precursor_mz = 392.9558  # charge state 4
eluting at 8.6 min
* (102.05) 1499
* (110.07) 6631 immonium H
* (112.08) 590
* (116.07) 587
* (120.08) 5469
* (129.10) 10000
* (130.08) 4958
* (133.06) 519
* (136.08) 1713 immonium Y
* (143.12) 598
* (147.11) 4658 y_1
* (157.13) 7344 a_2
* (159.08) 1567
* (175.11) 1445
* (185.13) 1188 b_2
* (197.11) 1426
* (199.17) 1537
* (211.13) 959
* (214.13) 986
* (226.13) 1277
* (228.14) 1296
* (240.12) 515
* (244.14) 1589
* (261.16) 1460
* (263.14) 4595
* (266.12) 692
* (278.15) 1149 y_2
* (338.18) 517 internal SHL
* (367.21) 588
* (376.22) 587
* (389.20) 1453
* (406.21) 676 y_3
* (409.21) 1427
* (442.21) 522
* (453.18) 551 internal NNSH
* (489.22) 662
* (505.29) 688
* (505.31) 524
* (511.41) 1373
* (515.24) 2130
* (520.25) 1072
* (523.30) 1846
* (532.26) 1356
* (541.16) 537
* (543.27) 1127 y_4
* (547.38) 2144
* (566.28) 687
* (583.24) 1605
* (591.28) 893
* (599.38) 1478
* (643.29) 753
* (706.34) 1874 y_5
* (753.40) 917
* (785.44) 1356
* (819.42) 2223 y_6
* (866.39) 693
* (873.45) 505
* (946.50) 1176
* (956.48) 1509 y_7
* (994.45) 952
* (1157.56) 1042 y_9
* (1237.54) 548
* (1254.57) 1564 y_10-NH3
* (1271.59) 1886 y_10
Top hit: ALLNNSHLYHQMK
Est. probability: 99%
Molecular formula: C69H109N21O19S | Mass error: +0.7 ppm | Intensity explained: 33% | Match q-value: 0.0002 | Precursor neutral mass: 1567.794 Da | Order taken from the database: A1-L2, N5-S6

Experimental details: Peptides were generated by digestion with trypsin.